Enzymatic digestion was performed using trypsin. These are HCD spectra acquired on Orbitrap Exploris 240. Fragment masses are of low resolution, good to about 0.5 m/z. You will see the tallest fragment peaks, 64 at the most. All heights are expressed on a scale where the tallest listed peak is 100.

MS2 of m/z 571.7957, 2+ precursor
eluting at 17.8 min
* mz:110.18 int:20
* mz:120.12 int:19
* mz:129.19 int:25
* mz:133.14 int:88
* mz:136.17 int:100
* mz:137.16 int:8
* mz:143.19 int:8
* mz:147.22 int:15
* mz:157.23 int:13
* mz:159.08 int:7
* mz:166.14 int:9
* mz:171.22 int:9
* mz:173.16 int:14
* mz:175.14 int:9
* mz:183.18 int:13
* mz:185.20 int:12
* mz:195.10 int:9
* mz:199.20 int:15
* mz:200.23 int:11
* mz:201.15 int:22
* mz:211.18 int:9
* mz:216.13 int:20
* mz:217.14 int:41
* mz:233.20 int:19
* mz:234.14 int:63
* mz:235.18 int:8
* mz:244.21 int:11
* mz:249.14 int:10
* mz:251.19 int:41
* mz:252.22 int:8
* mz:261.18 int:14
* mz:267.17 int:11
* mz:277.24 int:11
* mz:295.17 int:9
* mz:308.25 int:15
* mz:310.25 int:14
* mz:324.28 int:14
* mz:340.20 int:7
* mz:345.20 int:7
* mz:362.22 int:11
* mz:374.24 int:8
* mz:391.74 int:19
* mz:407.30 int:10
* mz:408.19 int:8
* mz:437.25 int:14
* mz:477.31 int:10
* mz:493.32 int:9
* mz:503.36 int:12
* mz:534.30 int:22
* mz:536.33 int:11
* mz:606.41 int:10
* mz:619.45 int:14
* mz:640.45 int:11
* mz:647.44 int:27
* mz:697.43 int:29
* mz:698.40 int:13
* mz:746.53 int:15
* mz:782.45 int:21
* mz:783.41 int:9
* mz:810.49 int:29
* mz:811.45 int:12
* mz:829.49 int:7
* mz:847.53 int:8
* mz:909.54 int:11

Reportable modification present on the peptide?
No, there is none to report.

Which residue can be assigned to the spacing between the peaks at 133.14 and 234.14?
Spacing 101.00 -> threonine (T), residue mass 101.05.

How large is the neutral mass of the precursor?
The m/z less the proton mass (1.00728), all multiplied by 2, is 1141.577 Da.

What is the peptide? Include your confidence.
YPIEHGIVTN [0.99]

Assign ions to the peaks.
110.18	immonium H
133.14	y1
216.13	y2-H2O
217.14	y2-NH3
233.20	a2
234.14	y2
261.18	b2
340.20	b6-H2O(2+)
374.24	b3
503.36	b4 or y5
640.45	y6
697.43	b6
698.40	b6 13C
810.49	b7
811.45	b7 13C
909.54	b8

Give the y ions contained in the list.
y1, y2 and y6.